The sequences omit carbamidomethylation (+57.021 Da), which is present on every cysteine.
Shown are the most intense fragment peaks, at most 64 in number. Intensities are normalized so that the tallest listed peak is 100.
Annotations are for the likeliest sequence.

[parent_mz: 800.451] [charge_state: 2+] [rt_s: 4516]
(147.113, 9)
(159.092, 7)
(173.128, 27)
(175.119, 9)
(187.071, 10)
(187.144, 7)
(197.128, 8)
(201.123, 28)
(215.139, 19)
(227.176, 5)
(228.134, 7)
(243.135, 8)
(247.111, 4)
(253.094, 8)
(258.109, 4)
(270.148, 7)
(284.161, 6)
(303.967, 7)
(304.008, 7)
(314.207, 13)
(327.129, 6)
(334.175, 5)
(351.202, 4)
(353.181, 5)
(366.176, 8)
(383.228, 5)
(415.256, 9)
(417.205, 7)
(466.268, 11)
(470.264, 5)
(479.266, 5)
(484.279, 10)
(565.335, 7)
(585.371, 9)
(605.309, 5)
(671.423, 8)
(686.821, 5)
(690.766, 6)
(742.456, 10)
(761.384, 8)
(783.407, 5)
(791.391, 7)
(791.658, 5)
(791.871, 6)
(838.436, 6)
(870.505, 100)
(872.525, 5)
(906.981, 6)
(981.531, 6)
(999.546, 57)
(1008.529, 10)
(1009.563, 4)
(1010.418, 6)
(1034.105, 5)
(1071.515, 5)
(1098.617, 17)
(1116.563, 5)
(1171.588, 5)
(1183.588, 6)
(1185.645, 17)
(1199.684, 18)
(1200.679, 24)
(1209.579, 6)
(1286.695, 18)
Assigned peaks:
ion	m/z
y1+ +R	175.119
y5+	585.371
y8+ +PST	870.505
y9+ +E	999.546
y10+ +V	1098.617
y11+ +S	1185.645
y12+ +T	1286.695
b2+ +SI	201.123
b3+ +I	314.207
b4+ +T	415.256
y9-H2O+	981.531
b5-H2O+	484.279
a2+	173.128
int IT-CO	187.144
int IT-H2O	197.128
int IT	215.139
int II	227.176
Leading candidate: SIITSVEPSTPTVLR (almost certain, 99%)
Mods: none
Formula: C70H122N18O24
Calculated mass: 1598.8879 Da
Matched intensity: 52%
Cleavages seen: 8 of 14
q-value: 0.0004
Protein match: Nuclear receptor corepressor 2 (NCOR2, A0A3Q1MY21)
Protein's organism: Bos taurus

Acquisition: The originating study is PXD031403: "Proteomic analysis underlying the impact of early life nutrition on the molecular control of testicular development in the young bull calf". Sample organism: Bos taurus. Experimental condition: material: testes parenchyma. The digesting enzyme was trypsin. Spectra from Q Exactive, fragmentation method HCD.